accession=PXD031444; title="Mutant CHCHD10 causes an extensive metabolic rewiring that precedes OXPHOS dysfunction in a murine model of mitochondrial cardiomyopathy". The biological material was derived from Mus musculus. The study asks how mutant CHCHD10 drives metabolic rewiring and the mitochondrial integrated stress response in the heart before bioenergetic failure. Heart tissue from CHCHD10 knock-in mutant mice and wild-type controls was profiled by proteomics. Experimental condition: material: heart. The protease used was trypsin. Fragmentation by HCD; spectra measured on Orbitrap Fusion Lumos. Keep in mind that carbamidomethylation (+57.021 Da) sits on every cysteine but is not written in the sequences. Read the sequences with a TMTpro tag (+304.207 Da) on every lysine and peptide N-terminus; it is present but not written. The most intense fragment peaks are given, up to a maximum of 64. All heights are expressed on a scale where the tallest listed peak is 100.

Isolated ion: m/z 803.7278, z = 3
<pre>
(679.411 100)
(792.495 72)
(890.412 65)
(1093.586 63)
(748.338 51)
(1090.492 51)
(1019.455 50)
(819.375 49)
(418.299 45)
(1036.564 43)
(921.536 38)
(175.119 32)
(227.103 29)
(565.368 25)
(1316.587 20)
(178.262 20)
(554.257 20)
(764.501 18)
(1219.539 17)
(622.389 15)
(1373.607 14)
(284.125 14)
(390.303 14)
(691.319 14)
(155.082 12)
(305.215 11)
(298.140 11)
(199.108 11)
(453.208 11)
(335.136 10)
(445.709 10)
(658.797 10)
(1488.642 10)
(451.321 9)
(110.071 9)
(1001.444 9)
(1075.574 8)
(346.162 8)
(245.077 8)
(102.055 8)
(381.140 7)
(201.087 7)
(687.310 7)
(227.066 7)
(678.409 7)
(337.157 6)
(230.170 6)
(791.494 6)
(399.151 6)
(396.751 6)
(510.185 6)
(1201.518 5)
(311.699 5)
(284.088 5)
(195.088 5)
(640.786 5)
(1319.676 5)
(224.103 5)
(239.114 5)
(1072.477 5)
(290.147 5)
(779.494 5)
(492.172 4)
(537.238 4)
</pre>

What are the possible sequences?
IFGGIEDGPEAEAAGHTYDR
Confidence in the match: 99%

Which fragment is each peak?
mz,ion
102.055,immonium E
110.071,immonium H
155.082,GP internal
175.119,y1
195.088,GH internal
199.108,PE-CO internal
201.087,EA internal
227.066,ED-H2O internal
227.103,PE internal
239.114,HT internal
245.077,ED internal
284.125,GPE internal
290.147,y2
298.140,PEA internal
305.215,tag ion
337.157,y5-H2O^2
346.162,y5^2
390.303,a1
399.151,EDGP internal
418.299,b1
445.709,y8^2
453.208,y3
554.257,y4
565.368,b2
622.389,b3
658.797,y12^2
679.411,b4
687.310,y13^2
691.319,y5
748.338,y6
764.501,a5
792.495,b5
819.375,y7
890.412,y8
921.536,b6
1001.444,y9-H2O
1019.455,y9
1036.564,b7
1072.477,y10-H2O
1075.574,b8-H2O
1090.492,y10
1093.586,b8
1201.518,y11-H2O
1219.539,y11
1316.587,y12
1319.676,b10
1373.607,y13
1488.642,y14

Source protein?
GTP-binding protein RAD (Rrad, O88667), residues 110 to 129.

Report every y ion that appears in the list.
y1, y2, y3, y4, y5, y6, y7, y8, y9, y10, y11, y12, y13 and y14.

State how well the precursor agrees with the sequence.
The calculated m/z is 803.7262, so the error is +1.9 ppm.